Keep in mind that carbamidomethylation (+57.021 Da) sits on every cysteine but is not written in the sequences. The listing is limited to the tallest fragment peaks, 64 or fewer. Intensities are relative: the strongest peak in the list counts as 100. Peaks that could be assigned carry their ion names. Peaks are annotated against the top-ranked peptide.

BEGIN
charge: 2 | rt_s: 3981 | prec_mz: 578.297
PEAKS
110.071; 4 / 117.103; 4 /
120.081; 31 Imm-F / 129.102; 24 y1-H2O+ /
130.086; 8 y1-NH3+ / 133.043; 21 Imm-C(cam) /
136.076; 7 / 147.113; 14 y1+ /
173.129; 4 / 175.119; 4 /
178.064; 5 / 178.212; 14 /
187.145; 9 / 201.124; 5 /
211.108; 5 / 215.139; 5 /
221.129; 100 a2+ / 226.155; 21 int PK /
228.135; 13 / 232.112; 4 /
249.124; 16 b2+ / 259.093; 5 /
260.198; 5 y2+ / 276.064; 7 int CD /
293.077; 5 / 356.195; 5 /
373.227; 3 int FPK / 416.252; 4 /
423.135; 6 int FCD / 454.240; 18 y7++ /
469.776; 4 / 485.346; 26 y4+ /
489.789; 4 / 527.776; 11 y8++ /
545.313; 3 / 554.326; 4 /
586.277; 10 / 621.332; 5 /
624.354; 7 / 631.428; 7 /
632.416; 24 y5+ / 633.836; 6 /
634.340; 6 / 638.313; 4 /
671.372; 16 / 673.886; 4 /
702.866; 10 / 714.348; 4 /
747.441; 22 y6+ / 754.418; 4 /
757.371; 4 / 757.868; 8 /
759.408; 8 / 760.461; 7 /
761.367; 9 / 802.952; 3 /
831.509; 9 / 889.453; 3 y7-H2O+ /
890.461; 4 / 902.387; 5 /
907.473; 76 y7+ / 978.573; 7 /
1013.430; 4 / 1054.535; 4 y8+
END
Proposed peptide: TFCDFPKIK
Reliability: 0.99
Mods: only the fixed ones | Monoisotopic mass: 1154.5794 Da | Intensity explained: 62% | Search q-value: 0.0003 | Neutral mass: 1154.579 Da | Order not shown by the fragments: P6-K7

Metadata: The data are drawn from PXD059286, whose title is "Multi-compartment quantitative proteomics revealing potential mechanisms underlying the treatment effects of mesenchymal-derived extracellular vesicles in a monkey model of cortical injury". This sample is of Macaca mulatta origin. High Select depletion of abundant plasma proteins, detergent-cocktail extraction, precipitation and on-pellet trypsin digestion (SEPOD); nano-LC on 65 cm CSH C18 column, 180 min gradient, Orbitrap Fusion Lumos DDA, 240k MS1, HCD MS2 in Orbitrap. Experimental condition: material: depleted plasma; health: cortical injury of primary motor cortex; time: 14 days after injury (before second infusion). For digestion, trypsin was used. Precursors were fragmented using HCD; instrument: Orbitrap Fusion Lumos.